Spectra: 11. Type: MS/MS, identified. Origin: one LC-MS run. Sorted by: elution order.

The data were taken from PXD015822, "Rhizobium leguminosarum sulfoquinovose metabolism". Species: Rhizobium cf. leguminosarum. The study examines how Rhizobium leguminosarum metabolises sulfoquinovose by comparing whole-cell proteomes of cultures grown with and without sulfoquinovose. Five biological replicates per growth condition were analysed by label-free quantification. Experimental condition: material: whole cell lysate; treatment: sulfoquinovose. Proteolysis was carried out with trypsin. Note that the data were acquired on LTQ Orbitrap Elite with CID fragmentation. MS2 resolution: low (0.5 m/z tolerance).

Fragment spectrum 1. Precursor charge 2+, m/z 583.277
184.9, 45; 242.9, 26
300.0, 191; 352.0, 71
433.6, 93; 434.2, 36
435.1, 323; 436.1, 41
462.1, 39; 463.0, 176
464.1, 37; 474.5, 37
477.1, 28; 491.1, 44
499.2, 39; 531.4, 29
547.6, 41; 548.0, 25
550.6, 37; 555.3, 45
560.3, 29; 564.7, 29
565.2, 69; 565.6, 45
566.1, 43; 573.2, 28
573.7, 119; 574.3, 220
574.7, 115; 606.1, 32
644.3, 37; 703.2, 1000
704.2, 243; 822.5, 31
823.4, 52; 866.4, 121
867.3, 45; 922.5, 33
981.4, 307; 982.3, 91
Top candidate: ALDYPESSAGR, probability 0.99
Mods: none; Calculated monoisotopic mass: 1164.5411 Da; Cleavages seen: 6 of 10
Identified fragments: [(184.9, "b_2+"), (300.0, "b_3+"), (352.0, "y_7++"), (433.6, "y_8++"), (435.1, "a_4+"), (463.0, "b_4+"), (464.1, "b_4+ isotope"), (477.1, "y_5+"), (491.1, "y_9++"), (547.6, "y_10++"), (560.3, "b_5+"), (574.3, "p-H2O++"), (606.1, "y_6+"), (703.2, "y_7+"), (704.2, "y_7+ isotope"), (866.4, "y_8+"), (867.3, "y_8+ isotope"), (981.4, "y_9+"), (982.3, "y_9+ isotope")]

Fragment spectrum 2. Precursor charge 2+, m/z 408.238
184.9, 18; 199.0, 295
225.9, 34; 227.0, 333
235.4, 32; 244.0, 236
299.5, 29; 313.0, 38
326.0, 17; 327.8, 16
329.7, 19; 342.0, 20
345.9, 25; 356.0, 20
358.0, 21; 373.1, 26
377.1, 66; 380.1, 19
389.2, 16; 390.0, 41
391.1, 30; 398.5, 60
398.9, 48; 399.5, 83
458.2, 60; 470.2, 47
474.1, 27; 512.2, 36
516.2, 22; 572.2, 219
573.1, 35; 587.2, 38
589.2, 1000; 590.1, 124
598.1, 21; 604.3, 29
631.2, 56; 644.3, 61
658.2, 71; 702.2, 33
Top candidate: LIMVDPK, probability 0.90
Mods: none; Calculated monoisotopic mass: 814.4623 Da; Cleavages seen: 4 of 6
Identified fragments: [(199.0, "a_2+"), (227.0, "b_2+"), (244.0, "y_2+"), (358.0, "b_3+"), (458.2, "y_4+"), (572.2, "b_5+"), (573.1, "b_5+ isotope"), (589.2, "y_5+"), (590.1, "y_5+ isotope"), (702.2, "y_6+")]

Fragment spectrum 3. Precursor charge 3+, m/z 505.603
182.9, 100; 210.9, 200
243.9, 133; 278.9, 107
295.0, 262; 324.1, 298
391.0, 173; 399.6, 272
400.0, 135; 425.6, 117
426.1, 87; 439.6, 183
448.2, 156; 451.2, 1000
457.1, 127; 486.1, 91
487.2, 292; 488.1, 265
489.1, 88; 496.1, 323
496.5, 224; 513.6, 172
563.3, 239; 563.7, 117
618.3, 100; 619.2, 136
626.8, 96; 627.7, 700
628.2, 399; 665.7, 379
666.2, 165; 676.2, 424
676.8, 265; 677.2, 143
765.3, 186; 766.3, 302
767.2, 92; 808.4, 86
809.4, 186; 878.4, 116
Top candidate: YPEVIDLADRPAR, probability 0.99
Mods: none; Calculated monoisotopic mass: 1513.7889 Da; Cleavages seen: 7 of 12
Identified fragments: [(399.6, "y_7++"), (451.2, "b_8++"), (457.1, "y_8++"), (513.6, "y_9++"), (563.3, "y_10++"), (627.7, "y_11++"), (676.2, "y_12++")]

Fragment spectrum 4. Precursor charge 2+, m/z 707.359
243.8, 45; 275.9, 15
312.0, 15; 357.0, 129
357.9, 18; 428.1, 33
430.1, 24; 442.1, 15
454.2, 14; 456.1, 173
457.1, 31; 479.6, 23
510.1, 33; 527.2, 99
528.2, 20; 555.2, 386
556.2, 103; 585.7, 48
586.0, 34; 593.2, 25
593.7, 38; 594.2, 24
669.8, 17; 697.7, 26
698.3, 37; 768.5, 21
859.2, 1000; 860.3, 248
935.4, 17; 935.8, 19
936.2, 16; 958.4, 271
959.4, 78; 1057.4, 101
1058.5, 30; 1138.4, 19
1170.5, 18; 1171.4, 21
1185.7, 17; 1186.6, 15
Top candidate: GWLVVPQNEDTR, probability 0.90
Mods: none; Calculated monoisotopic mass: 1412.7048 Da; Cleavages seen: 5 of 11
Identified fragments: [(243.8, "b_2+"), (357.0, "b_3+"), (357.9, "b_3+ isotope"), (428.1, "a_4+"), (430.1, "y_7++"), (456.1, "b_4+"), (457.1, "b_4+ isotope"), (479.6, "y_8++"), (527.2, "a_5+"), (555.2, "b_5+"), (556.2, "b_5+ isotope"), (585.7, "y_10++"), (698.3, "p-H2O++"), (859.2, "y_7+"), (860.3, "y_7+ isotope"), (958.4, "y_8+"), (959.4, "y_8+ isotope"), (1057.4, "y_9+"), (1058.5, "y_9+ isotope"), (1138.4, "b_10+")]

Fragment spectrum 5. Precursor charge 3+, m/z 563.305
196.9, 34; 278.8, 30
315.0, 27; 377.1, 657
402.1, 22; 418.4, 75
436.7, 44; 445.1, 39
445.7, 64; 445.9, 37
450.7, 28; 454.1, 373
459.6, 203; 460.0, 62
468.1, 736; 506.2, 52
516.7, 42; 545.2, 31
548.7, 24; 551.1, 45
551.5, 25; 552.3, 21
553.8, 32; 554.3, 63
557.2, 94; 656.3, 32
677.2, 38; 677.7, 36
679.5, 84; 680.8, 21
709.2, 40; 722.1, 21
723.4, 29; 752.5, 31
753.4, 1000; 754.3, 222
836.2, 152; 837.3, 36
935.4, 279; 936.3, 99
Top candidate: DGVLHAENVPVPEIAK, probability 0.99
Mods: none; Calculated monoisotopic mass: 1686.8941 Da; Cleavages seen: 5 of 15
Identified fragments: [(377.1, "y_7++"), (459.6, "b_9-NH3++ or b_9-H2O++"), (468.1, "b_9++"), (516.7, "b_10++"), (557.2, "y_5+"), (656.3, "y_6+"), (679.5, "b_13++"), (753.4, "y_7+"), (754.3, "y_7+ isotope"), (836.2, "b_8+"), (837.3, "b_8+ isotope"), (935.4, "b_9+"), (936.3, "b_9+ isotope")]

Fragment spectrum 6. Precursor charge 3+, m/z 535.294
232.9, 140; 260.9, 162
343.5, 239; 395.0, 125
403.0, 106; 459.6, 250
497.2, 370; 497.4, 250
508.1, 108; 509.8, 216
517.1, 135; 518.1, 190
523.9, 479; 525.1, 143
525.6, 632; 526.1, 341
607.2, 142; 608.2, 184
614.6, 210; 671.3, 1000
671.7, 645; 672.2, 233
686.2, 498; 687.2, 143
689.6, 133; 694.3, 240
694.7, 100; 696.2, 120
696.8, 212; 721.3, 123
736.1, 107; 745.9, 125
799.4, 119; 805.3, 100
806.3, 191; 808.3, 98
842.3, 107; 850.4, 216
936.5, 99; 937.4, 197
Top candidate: NPDEHVILPEIISK, probability 0.90
Mods: none; Calculated monoisotopic mass: 1602.8617 Da; Cleavages seen: 4 of 13
Identified fragments: [(497.4, "y_13+++ or y_9-H2O++"), (508.1, "b_9++"), (686.2, "y_6+ or b_12++"), (696.8, "y_12++"), (745.9, "y_13++"), (799.4, "y_7+"), (805.3, "b_7+")]

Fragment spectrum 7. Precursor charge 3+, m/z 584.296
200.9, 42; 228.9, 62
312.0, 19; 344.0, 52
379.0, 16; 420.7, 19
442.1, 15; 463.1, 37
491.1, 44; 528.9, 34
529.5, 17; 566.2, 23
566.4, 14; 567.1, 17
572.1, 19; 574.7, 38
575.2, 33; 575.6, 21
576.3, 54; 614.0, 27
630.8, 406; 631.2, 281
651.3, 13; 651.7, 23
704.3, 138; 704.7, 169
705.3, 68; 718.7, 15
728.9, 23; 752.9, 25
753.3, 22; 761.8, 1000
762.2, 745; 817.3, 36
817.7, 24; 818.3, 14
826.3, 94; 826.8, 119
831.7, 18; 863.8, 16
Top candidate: VEDFPPVVQAELDHR, probability 0.90
Mods: none; Calculated monoisotopic mass: 1749.8686 Da; Cleavages seen: 4 of 14
Identified fragments: [(200.9, "a_2+"), (228.9, "b_2+"), (344.0, "b_3+"), (463.1, "a_4+"), (491.1, "b_4+"), (630.8, "y_11++"), (704.7, "y_12++"), (752.9, "y_13-H2O++"), (761.8, "y_13++"), (817.3, "y_14-H2O++"), (826.8, "y_14++")]

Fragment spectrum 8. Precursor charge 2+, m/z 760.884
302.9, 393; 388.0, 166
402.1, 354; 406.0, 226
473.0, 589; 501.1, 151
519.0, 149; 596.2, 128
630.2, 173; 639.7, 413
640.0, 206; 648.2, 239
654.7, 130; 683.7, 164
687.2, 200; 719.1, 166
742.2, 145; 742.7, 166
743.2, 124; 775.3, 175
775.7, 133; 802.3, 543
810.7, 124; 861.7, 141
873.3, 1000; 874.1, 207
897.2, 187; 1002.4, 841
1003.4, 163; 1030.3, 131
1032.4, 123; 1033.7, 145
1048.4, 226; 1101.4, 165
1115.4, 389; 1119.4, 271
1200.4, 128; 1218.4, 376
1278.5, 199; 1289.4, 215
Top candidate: ELYLEADDVAVAGR, probability 0.99
Mods: none; Calculated monoisotopic mass: 1519.7518 Da; Cleavages seen: 10 of 13
Identified fragments: [(302.9, "y_3+"), (388.0, "b_3-H2O+"), (402.1, "y_4+"), (406.0, "b_3+"), (473.0, "y_5+"), (501.1, "b_4-H2O+"), (519.0, "b_4+"), (630.2, "b_5-H2O+"), (639.7, "y_12++"), (648.2, "b_5+"), (687.2, "y_7+"), (719.1, "b_6+"), (802.3, "y_8+"), (873.3, "y_9+"), (874.1, "y_9+ isotope"), (1002.4, "y_10+"), (1003.4, "y_10+ isotope"), (1030.3, "b_9-H2O+"), (1048.4, "b_9+"), (1101.4, "b_10-H2O+"), (1115.4, "y_11+"), (1119.4, "b_10+"), (1200.4, "b_11-H2O+"), (1218.4, "b_11+"), (1278.5, "y_12+"), (1289.4, "b_12+")]

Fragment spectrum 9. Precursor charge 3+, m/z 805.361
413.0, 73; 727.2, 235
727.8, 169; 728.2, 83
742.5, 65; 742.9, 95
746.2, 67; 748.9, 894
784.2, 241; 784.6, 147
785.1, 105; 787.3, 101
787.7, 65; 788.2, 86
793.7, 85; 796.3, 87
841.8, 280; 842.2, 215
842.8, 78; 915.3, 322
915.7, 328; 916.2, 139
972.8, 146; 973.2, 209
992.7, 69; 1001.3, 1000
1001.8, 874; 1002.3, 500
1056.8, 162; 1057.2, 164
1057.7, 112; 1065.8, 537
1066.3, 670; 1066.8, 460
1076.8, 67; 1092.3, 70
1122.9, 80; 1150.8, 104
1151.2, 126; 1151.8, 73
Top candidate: LGIEGDFDNPYTTMNFHAESR, probability 0.99
Mods: none; Calculated monoisotopic mass: 2413.0645 Da; Cleavages seen: 12 of 20
Identified fragments: [(413.0, "b_4+"), (727.2, "y_12++"), (746.2, "y_6+"), (748.9, "y_19+++"), (784.2, "y_13++"), (841.8, "y_14++"), (915.7, "y_15++"), (973.2, "y_16++"), (1001.3, "y_17++"), (1066.3, "y_18++"), (1076.8, "b_19++"), (1092.3, "y_9+"), (1122.9, "y_19++"), (1151.2, "y_20++")]

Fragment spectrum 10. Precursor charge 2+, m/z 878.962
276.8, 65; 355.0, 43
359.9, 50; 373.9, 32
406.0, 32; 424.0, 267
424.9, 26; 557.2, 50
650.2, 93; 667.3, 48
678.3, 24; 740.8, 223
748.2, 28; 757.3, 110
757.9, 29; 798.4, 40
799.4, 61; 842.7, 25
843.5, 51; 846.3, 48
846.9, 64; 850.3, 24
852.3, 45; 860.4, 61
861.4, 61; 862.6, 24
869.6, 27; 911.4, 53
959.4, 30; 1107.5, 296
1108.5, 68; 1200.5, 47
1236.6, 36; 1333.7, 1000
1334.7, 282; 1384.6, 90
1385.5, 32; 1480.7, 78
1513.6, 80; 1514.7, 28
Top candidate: M(ox)EFPEPVIQIAIEPK, probability 0.99
Mods: oxidation on M1; Calculated monoisotopic mass: 1755.9117 Da; Cleavages seen: 9 of 14
Identified fragments: [(276.8, "b_2+"), (355.0, "y_3-H2O+"), (406.0, "b_3-H2O+"), (424.0, "b_3+"), (424.9, "b_3+ isotope"), (557.2, "y_5+"), (650.2, "b_5+"), (667.3, "y_12++"), (740.8, "y_13++"), (798.4, "y_7+"), (846.3, "b_7+"), (911.4, "y_8+"), (959.4, "b_8+"), (1107.5, "y_10+"), (1108.5, "y_10+ isotope"), (1200.5, "b_10+"), (1236.6, "y_11+"), (1333.7, "y_12+"), (1334.7, "y_12+ isotope"), (1384.6, "b_12+"), (1385.5, "b_12+ isotope"), (1480.7, "y_13+"), (1513.6, "b_13+"), (1514.7, "b_13+ isotope")]

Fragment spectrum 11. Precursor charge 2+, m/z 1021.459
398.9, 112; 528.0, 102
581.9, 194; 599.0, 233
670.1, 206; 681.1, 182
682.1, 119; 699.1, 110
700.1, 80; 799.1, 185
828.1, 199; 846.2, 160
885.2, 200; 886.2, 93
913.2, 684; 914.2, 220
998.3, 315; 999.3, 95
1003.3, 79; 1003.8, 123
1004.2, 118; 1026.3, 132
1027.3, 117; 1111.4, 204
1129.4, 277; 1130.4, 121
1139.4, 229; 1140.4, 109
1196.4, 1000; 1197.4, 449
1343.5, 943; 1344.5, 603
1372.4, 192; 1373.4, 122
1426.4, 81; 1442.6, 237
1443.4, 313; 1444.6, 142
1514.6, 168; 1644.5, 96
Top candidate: SFSDYVFGLLNEAAEDAGH, probability 0.99
Mods: none; Calculated monoisotopic mass: 2040.9065 Da; Cleavages seen: 11 of 18
Identified fragments: [(398.9, "y_4+"), (528.0, "y_5+"), (599.0, "y_6+"), (670.1, "y_7+"), (681.1, "b_6-H2O+"), (699.1, "b_6+"), (799.1, "y_8+"), (828.1, "b_7-H2O+"), (846.2, "b_7+"), (885.2, "b_8-H2O+"), (886.2, "b_8-H2O+ isotope"), (913.2, "y_9+"), (914.2, "y_9+ isotope"), (998.3, "b_9-H2O+"), (999.3, "b_9-H2O+ isotope"), (1026.3, "y_10+"), (1111.4, "b_10-H2O+"), (1129.4, "b_10+"), (1130.4, "b_10+ isotope"), (1139.4, "y_11+"), (1140.4, "y_11+ isotope"), (1196.4, "y_12+"), (1197.4, "y_12+ isotope"), (1343.5, "y_13+"), (1344.5, "y_13+ isotope"), (1372.4, "b_12+"), (1373.4, "b_12+ isotope"), (1426.4, "b_13-NH3+"), (1442.6, "y_14+"), (1443.4, "b_13+"), (1444.6, "b_13+ isotope"), (1514.6, "b_14+")]